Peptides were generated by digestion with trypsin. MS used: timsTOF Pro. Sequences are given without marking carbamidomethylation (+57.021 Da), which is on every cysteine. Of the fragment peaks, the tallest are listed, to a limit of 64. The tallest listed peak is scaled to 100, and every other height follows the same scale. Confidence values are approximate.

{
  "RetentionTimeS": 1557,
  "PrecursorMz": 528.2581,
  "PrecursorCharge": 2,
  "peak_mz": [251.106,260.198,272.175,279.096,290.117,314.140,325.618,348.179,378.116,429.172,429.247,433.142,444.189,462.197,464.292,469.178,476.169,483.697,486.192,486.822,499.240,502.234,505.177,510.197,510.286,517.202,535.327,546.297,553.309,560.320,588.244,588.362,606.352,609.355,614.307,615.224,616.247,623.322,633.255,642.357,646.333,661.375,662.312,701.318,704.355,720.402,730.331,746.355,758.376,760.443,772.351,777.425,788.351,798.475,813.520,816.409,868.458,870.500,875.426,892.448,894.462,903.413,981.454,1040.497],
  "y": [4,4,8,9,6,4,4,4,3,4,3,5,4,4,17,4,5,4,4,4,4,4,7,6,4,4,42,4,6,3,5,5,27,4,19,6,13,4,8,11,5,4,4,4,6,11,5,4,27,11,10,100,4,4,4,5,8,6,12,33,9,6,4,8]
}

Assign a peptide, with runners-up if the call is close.
YDGNAAGFIK 0.99

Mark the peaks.
y2 260.198
y4 464.292
y5 535.327
y6 606.352
y7 720.402
y8 777.425
y9 892.448
b2 279.096
y9-NH3 875.426
b4-NH3 433.142
a2 251.106

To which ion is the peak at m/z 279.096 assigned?
The ion observed at m/z 279.096 is b2. It represents the first 2 residues (YD), charge 1+.